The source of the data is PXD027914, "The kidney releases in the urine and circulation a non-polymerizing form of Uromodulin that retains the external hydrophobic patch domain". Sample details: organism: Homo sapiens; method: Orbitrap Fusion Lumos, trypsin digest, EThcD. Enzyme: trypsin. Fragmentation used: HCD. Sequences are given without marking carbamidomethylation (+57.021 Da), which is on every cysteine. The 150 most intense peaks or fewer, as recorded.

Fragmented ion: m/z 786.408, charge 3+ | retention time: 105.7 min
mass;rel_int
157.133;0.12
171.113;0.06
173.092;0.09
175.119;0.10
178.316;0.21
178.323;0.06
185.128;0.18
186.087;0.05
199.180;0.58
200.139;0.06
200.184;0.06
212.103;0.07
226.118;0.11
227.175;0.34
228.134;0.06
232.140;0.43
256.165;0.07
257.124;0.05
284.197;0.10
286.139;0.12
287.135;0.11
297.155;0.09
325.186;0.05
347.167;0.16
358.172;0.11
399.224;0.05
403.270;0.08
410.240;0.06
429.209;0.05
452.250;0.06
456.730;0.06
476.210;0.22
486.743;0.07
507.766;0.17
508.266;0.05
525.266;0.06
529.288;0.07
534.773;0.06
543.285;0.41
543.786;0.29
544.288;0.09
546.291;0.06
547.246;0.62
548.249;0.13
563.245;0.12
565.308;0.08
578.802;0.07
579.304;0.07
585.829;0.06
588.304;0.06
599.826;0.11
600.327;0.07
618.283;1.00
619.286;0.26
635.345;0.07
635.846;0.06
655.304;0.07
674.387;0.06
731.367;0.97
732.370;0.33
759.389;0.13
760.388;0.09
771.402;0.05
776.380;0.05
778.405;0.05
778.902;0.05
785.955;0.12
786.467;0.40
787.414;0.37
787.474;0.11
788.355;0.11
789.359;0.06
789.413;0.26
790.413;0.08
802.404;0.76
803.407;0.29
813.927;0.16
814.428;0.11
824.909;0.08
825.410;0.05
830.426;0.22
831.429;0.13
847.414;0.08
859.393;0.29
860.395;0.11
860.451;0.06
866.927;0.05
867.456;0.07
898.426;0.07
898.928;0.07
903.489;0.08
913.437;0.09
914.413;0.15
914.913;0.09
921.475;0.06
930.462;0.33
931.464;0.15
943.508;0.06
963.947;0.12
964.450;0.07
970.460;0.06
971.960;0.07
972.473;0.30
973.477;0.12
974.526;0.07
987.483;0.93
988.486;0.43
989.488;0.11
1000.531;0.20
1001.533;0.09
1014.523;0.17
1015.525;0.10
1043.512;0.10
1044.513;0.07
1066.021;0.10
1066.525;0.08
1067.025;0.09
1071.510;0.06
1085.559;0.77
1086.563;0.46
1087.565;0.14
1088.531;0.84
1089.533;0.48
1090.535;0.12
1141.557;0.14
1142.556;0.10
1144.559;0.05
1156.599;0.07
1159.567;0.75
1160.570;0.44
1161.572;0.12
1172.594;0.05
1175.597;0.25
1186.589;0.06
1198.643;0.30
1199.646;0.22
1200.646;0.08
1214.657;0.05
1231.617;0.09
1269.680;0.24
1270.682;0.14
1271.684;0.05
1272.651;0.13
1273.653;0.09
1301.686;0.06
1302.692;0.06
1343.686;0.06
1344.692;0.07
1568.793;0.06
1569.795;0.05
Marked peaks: y1 +R = 175.119 | y2 +G = 232.140 | y3 +D = 347.167 | y4 +E = 476.210 | y5 +A = 547.246 | y6 +A = 618.283 | y7 +L = 731.367 | y8 +A = 802.404 | y9 +Q = 930.462 | y10 +G = 987.483 | y11 +T = 1088.531 | y12 +A = 1159.567 | y13 +I = 1272.651 | y14 +A = 1343.686 | y16 +PQ = 1568.793 | y21++ = 1066.021 | b2 +LL = 227.175 | b3 +G = 284.197 | b5 +FD = 546.291 | b6 +K = 674.387 | b7 +D = 789.413 | b9 +PQ = 1014.523 | b9++ = 507.766 | b10 +A = 1085.559 | b10++ = 543.285 | b11 +I = 1198.643 | b11++ = 599.826 | b12 +A = 1269.680 | b12++ = 635.345 | b15++ +TGQ = 778.405 | b16++ +A = 813.927 | y9-NH3 = 913.437 | y9-H2O++ = 456.730 | y10-NH3 = 970.460 | y11-NH3 = 1071.510 | y12-H2O = 1141.557 | b7-H2O = 771.402 | b10-NH3++ = 534.773 | a2 = 199.180 | int(AI-CO) = 157.133 | int(LG) = 171.113 | int(AT) = 173.092 | int(AI) = 185.128 | int(GQ) = 186.087 | int(PQ) = 226.118 | int(AIA) = 256.165 | int(GQA) = 257.124 | int(TGQ) = 287.135 | int(PQA) = 297.155 | int(ATGQ) = 358.172 | int(PQAI) = 410.240 | a2 iso1 = 200.184 | b9++ iso1 = 508.266 | b10++ iso1 = 543.786 | b10++ iso2 = 544.288 | y5 iso1 = 548.249 | b11++ iso1 = 600.327 | y6 iso1 = 619.286 | b12++ iso1 = 635.846 | y7 iso1 = 732.370 | b15++ iso1 = 778.902 | b7 iso1 = 790.413 | y8 iso1 = 803.407 | b16++ iso1 = 814.428 | y9 iso1 = 931.464 | y10 iso1 = 988.486 | y10 iso2 = 989.488 | b9 iso1 = 1015.525 | y21++ iso1 = 1066.525 | y21++ iso2 = 1067.025 | b10 iso1 = 1086.563 | b10 iso2 = 1087.565 | y11 iso1 = 1089.533 | y11 iso2 = 1090.535 | y12-H2O iso1 = 1142.556 | y12 iso1 = 1160.570 | y12 iso2 = 1161.572 | b11 iso1 = 1199.646 | b11 iso2 = 1200.646 | b12 iso1 = 1270.682 | b12 iso2 = 1271.684 | y13 iso1 = 1273.653 | y14 iso1 = 1344.692 | y16 iso1 = 1569.795
Peptide: LLGFDKDPQAIATGQALAAEDGR
Confidence: favoured
Close rivals: LIGFDKDPQAIATGQALAAEDGR (outside chance)
These differ only by I and L, which have the same mass.
Neutral mass: 2356.202 Da